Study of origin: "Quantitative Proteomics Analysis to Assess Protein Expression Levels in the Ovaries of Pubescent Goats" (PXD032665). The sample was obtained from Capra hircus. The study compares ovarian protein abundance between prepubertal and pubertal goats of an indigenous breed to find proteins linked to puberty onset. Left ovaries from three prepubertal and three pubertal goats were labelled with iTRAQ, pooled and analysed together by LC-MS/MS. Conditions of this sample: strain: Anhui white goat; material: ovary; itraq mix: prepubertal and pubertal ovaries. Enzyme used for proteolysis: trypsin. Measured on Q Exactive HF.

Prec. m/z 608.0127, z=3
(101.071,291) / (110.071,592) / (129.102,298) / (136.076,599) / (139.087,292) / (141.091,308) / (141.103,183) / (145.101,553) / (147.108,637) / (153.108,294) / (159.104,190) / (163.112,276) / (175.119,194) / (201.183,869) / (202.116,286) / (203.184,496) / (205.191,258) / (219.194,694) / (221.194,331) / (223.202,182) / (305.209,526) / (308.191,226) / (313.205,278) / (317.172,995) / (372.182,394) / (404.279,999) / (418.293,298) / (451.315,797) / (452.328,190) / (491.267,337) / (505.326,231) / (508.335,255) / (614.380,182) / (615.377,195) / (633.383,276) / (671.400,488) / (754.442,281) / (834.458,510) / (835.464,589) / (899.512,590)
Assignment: [iTRAQ8plex]-VTQSNFAVGYK[iTRAQ8plex] (prob. 99%)
Calculated monoisotopic mass: 1821.0246 Da; Matched intensity: 31%; Neutral mass: 1821.016 Da; Order taken from the database: S4-N5, F6-V8
Ions assigned: y1 at 451.315; y2 at 614.380; y3 at 671.400; b1 at 404.279; b2 at 505.326; b3 at 633.383; b5 at 834.458; b3-H2O at 615.377; Q immonium at 101.071; Y immonium at 136.076; tag ion at 305.209